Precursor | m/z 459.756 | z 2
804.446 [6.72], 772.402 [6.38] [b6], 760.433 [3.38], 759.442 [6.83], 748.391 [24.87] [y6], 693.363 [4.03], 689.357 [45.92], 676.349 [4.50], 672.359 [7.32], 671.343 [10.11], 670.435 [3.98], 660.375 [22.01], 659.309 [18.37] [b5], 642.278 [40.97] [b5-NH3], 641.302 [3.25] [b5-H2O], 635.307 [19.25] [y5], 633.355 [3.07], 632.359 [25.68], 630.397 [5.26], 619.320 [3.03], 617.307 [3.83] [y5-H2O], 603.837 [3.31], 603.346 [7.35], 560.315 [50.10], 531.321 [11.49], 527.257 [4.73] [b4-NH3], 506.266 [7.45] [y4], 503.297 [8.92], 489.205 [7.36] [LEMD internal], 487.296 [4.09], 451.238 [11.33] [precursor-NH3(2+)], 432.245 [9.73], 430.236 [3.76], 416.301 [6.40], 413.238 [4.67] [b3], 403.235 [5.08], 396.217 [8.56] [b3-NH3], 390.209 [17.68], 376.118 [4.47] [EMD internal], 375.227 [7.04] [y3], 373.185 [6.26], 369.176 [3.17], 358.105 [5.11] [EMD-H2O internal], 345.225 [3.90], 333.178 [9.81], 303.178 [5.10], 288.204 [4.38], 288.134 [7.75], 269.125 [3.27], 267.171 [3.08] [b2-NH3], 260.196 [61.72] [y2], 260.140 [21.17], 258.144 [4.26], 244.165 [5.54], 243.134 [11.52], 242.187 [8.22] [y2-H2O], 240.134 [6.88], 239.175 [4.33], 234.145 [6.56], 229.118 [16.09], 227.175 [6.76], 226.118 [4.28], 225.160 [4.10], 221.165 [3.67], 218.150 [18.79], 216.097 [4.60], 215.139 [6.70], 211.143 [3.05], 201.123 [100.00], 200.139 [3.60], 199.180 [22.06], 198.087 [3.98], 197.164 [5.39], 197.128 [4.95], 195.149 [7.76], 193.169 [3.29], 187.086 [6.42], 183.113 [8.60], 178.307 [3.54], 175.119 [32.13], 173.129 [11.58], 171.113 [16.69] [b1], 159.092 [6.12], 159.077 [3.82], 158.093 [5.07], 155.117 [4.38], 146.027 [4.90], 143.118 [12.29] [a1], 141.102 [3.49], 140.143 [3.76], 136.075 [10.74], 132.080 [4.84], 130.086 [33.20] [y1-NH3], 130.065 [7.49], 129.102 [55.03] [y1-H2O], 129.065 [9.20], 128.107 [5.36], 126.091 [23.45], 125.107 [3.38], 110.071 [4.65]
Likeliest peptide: (ac)-KLEMDLK
Reliability: 90%
Explained intensity: 32%

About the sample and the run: The sample was obtained from Mus musculus. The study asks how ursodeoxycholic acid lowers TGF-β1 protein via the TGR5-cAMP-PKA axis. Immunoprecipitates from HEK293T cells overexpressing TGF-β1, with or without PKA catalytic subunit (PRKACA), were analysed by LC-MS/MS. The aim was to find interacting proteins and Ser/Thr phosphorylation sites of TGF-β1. The digesting enzyme was trypsin. Note that the data were acquired on Orbitrap Fusion Lumos with HCD fragmentation.